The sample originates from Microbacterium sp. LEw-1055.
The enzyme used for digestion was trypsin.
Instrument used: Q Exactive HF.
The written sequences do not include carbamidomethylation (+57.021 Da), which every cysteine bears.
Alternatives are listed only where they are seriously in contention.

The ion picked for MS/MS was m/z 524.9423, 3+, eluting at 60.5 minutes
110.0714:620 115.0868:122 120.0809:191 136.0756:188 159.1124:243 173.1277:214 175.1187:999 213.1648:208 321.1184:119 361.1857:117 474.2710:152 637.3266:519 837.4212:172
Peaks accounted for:
ion	m/z
imm. H	110.0714
imm. Y	136.0756
a2	159.1124
y1	175.1187
y3	361.1857
y4	474.2710
y5	637.3266
Candidates:
1. VSLDRLHDYLGER 90%
Elemental formula: C68H109N21O22; Mass error: -0.3 ppm; Bond coverage: 4 of 12; Observed mass: 1571.805 Da; Order taken from the database: V1-D8, G11-E12